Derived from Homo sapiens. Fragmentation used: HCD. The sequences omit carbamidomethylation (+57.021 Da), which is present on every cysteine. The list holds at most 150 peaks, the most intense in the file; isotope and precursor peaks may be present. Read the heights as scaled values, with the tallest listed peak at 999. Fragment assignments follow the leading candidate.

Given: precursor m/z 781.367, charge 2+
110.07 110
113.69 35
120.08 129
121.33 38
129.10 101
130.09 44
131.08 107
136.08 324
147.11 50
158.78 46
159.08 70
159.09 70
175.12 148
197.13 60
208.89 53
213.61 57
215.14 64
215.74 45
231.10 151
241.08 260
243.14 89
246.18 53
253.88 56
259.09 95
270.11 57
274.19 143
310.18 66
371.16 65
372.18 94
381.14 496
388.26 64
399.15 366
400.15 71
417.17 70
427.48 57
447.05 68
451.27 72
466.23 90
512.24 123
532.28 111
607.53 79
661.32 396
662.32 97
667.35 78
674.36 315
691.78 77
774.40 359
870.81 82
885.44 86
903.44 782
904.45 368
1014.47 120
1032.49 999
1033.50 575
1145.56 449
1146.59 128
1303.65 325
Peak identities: y1 175.12, y2 274.19, y4 532.28, y5 661.32, y6 774.40, y7 903.44, y8 1032.49, y9 1145.56, y11 1303.65, b2 259.09, b4 417.17, y7-H2O 885.44, y8-H2O 1014.47, b2-H2O 241.08, b4-H2O 399.15, b5-H2O 512.24, a2 231.10, int GT-CO 131.08, int GT 159.08, int TL-H2O 197.13, int TL 215.14, int LE 243.14, int LEE 372.18, y5 13C 662.32, y7 13C 904.45, y8 13C 1033.50
Candidate: EEGTLEEIEEEVR, probability 0.99
PTMs: none | Molecular formula: C64H104N16O29 | Explained intensity: 68% | Precursor neutral mass: 1560.719 Da | Residues whose order the peaks leave open: G3-T4